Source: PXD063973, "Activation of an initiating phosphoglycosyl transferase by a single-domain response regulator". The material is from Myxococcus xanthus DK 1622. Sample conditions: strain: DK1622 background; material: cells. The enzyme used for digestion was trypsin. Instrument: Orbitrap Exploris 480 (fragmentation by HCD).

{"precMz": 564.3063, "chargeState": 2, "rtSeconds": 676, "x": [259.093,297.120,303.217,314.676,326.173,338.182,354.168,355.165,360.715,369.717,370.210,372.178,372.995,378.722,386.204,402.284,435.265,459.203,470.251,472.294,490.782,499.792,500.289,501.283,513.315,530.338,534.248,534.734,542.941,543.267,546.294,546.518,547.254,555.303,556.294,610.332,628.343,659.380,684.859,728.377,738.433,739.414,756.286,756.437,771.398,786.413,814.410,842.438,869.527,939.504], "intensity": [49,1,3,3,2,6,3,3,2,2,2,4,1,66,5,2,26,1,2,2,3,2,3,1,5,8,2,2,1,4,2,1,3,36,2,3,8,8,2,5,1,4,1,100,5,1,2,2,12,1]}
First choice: EELPEQVRK (99%)
Modified residues: none
Calculated mass: 1126.5982 Da
Share of listed intensity explained: 82%
Bonds covered: 6 of 8
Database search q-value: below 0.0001
Protein match: Serine/threonine protein kinase (MXAN_6183, Q1CZ59)
Taxon: Myxococcus xanthus
Residues whose order the peaks leave open: R8-K9
Fragment ions: 259.093: b2 | 303.217: y2 | 354.168: b3-H2O | 355.165: internal-PEQ | 369.717: y6-H2O^2 | 370.210: y6-NH3^2 | 372.178: b3 | 378.722: y6^2 | 402.284: y3 | 435.265: y7^2 | 490.782: y8-H2O^2 | 513.315: y4-NH3 | 530.338: y4 | 555.303: p-H2O^2 | 610.332: internal-PEQVR | 659.380: y5 | 738.433: y6-H2O | 739.414: y6-NH3 | 756.437: y6 | 869.527: y7